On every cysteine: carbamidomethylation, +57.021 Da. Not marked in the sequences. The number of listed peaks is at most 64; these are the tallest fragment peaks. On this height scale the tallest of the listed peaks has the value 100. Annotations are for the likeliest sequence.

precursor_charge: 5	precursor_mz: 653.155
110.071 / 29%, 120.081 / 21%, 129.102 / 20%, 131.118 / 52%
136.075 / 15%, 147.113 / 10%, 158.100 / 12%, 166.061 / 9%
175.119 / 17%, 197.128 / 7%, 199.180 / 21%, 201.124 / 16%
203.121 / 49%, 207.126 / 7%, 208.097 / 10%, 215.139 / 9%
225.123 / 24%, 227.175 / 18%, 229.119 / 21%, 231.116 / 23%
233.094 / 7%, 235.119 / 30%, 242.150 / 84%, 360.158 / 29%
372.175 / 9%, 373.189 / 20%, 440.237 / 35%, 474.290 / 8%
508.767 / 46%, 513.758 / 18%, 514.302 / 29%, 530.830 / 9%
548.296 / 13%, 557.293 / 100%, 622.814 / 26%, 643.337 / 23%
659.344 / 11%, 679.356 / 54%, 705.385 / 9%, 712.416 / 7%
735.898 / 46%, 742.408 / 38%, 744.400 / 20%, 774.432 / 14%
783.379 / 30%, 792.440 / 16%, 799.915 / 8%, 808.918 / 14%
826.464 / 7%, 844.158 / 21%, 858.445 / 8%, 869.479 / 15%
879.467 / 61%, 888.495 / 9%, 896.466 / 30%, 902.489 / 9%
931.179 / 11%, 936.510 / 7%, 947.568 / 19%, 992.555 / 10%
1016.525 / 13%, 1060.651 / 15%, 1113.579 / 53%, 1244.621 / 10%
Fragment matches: y1+ (175.119), y4+ (514.302), y5+ (643.337), y6+ (742.408), y7+ (879.467), y7++ (440.237), y8+ (1016.525), y8++ (508.767), y9+ (1113.579), y9++ (557.293), y10+ (1244.621), y10++ (622.814), y11++ (679.356), y12++ (735.898), y13++ (792.440), y17++ (992.555), b2+ (242.150), b3+ (373.189), b2-NH3+ (225.123), internal LI-CO (199.180), internal LS (201.124), internal MV-CO (203.121), internal PH-CO (207.126), internal LI (227.175), internal VE (229.119), internal MV (231.116), internal PH (235.119), internal MVE (360.158), internal PHH (372.175), imm(H) (110.071)
Top hit: LQMVEMPLAHKLSSLIILMPHHVEPLER
How sure: confident, 99%
Modifications: none | Formula: C147H245N39O38S3 | Backbone bonds with an ion: 14 of 27 | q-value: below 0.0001 | Organism: Mus musculus | Neutral mass: 3260.739 Da

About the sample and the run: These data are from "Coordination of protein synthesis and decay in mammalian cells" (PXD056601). Organism of origin: Mus musculus. The proteins had been digested by trypsin. Instrument: Orbitrap Exploris 480, HCD.